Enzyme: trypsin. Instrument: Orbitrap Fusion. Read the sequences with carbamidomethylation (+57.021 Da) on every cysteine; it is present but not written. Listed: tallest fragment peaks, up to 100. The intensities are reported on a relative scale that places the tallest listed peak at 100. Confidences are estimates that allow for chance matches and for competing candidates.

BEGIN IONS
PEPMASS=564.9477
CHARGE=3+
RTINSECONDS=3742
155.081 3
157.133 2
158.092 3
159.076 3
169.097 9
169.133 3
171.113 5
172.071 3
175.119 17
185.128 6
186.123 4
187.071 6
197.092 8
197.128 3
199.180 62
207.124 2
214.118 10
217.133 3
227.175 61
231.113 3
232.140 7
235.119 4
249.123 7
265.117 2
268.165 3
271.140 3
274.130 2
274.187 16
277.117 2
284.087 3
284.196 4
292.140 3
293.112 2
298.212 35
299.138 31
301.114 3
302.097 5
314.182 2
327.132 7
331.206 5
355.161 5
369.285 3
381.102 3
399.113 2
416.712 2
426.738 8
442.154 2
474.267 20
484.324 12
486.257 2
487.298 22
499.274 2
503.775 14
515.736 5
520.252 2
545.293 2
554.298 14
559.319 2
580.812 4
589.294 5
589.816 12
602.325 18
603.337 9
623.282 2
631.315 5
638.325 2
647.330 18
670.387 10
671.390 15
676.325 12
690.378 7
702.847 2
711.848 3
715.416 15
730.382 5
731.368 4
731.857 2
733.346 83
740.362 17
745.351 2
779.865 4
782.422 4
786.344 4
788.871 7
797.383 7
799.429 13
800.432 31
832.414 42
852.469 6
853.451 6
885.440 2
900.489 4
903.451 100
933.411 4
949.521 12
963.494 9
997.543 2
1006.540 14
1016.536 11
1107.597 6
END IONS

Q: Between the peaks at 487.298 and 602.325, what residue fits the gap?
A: The match is aspartate (D): gap 115.027, residue mass 115.027.

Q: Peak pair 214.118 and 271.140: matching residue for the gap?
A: The peaks are 57.022 apart, matching glycine (G) with residue mass 57.021.

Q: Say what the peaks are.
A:
175.119  y1
232.140  y2
331.206  y3
487.298  y5
602.325  y6
715.416  y7
852.469  y8
426.738  y8^2
949.521  y9
1006.540  y10
503.775  y10^2
1107.597  y11
554.298  y11^2
589.816  y12^2
647.330  y13^2
711.848  y14^2
740.362  y15^2
797.383  y16^2
214.118  b2
271.140  b3
158.092  y1-17
314.182  y3-17
545.293  y11-18^2
580.812  y12-18^2
638.325  y13-18^2
702.847  y14-18^2
788.871  y16-17^2
197.092  b2-17
623.282  b13-18^2
186.123  a2
284.087  internal GED-18
292.140  internal GPH
301.114  internal NGE
302.097  internal GED
520.252  internal PHLDG

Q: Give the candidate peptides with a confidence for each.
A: VNGEDATGPHLDGVVGR
Confidence in the match: 99%

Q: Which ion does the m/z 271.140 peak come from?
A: Ion b3 is the peak at m/z 271.140: the first 3 residues (VNG), charge 1+.